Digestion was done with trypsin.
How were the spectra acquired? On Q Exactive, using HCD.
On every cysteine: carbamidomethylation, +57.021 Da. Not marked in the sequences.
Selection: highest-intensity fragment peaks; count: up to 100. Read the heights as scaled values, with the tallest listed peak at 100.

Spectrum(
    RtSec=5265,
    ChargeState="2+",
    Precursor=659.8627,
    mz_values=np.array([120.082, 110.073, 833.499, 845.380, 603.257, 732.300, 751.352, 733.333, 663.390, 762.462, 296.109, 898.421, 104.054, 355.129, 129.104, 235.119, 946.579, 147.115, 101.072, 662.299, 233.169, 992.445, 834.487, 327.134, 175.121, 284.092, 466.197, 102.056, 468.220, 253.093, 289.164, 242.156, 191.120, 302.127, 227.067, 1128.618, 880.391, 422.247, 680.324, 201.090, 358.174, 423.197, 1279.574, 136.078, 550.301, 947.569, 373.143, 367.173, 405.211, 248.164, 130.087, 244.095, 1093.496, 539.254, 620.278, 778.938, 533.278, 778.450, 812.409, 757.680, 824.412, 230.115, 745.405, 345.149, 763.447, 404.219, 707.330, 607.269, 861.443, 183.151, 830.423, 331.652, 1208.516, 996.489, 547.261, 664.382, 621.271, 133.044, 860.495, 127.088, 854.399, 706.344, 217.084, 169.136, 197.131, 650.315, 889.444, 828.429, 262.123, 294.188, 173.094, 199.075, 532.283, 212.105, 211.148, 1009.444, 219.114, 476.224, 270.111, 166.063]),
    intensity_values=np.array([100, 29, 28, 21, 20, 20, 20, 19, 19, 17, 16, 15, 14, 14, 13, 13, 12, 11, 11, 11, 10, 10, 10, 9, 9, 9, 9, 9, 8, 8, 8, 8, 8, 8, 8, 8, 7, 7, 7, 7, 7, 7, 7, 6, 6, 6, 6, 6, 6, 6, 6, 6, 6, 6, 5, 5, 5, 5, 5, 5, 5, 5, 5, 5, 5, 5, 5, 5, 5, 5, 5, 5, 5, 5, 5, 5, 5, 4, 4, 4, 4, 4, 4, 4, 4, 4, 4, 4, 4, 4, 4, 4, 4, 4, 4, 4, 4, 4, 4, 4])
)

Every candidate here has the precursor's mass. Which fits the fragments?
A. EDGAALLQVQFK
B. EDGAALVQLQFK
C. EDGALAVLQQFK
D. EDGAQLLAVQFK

Option C: EDGALAVLQQFK. Matches among the b and y ions: 5 for A, 6 for B, 8 for C and 4 for D.

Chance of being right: 0.99
Assignments: 147.115 (y1); 294.188 (y2); 422.247 (y3); 550.301 (y4); 663.390 (y5); 762.462 (y6); 833.499 (y7); 946.579 (y8); 373.143 (b4); 129.104 (y1-H2O); 130.087 (y1-NH3); 405.211 (y3-NH3); 533.278 (y4-NH3); 227.067 (b2-H2O); 284.092 (b3-H2O); 355.129 (b4-H2O); 468.220 (b5-H2O); 539.254 (b6-H2O); 102.056 (a1); 217.084 (a2); 244.095 (int. DGA); 101.072 (immonium Q); 120.082 (immonium F)